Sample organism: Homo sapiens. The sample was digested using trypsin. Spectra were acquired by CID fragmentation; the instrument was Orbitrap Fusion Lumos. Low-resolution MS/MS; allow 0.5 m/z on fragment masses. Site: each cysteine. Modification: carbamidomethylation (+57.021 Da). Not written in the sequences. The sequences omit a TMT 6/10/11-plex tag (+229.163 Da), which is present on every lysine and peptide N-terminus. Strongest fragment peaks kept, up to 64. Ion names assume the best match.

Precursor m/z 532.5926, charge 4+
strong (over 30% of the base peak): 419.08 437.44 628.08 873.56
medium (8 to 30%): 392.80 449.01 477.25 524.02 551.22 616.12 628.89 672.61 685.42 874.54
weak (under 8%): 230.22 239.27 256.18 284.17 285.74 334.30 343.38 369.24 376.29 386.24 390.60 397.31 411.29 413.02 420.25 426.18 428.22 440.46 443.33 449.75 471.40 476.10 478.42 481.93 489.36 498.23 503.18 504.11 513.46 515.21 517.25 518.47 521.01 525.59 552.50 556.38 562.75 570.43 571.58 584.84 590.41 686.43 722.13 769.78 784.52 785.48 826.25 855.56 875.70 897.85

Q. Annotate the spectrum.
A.
ion	m/z
b7++	628.08
y5++	437.44
y5	873.56
y5 13C	874.54
y7++	672.61
y2	477.25
y7+++ or b6++	449.01
y6++	616.12
b4	685.42
b5++	392.80
y8++	722.13
y1	376.29
b5	784.52
y3	590.41
b3	556.38
b4 13C	686.43
y2 13C	478.42
b10++	826.25
b5 13C	785.48

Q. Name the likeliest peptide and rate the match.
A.
  VNLEVIKPWITK | high, 99%

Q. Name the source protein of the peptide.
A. Serine/arginine repetitive matrix protein 1 (SRRM1, Q8IYB3), residues 43 to 54.

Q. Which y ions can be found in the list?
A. y1, y2, y3, y5, y6, y7 and y8.

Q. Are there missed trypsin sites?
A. Zero.

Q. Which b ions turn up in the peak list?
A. b3, b4, b5, b7 and b10.